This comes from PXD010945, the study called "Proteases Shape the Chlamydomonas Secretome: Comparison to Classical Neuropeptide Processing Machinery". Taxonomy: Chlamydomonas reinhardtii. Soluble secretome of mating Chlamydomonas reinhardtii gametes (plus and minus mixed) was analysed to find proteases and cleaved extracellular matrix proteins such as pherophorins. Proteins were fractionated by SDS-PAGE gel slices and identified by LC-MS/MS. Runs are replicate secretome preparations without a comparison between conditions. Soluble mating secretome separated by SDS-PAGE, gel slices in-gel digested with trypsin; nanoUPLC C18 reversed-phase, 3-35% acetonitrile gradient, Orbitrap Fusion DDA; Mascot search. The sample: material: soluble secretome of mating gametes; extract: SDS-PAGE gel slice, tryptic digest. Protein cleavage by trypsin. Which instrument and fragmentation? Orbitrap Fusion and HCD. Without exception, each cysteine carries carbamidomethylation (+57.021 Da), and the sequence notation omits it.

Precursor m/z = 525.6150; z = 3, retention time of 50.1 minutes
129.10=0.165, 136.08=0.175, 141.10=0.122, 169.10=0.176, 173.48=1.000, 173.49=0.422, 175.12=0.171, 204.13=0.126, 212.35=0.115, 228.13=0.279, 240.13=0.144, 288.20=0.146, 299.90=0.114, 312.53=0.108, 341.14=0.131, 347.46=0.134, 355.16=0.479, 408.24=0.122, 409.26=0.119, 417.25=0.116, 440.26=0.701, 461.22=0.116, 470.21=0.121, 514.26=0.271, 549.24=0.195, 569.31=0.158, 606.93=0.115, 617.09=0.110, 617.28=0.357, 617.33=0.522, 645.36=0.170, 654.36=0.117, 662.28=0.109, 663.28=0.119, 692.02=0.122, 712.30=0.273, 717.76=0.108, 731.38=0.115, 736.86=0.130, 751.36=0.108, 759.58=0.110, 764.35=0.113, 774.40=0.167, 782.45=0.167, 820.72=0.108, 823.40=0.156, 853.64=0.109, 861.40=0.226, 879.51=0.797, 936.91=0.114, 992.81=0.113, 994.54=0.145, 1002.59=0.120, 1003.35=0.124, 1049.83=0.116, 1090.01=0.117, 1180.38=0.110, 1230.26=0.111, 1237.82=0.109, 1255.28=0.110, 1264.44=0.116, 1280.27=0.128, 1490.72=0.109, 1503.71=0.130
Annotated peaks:
ion	m/z
y2	204.13
y7	782.45
y8	879.51
y8^2+	440.26
y9	994.54
y12^2+	617.33
y14^2+	731.38
b2	228.13
y1-18	129.10
internal PAA	240.13
internal PAAD	355.16
Proposed peptides:
* INNPAADPPLRPDGK (prob. 99%)
Formula: C68H111N21O22; Error: +1.2 ppm; Matched intensity: 30%; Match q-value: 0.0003; Neutral mass: 1573.823 Da
Further peaks fit a co-eluting peptide: AHPDQYPFGQCPR, charge 3, m/z 524.91; its peaks: y1 175.12, b5 549.24, y5 617.28, b6 712.30, y6 764.35, y7 861.40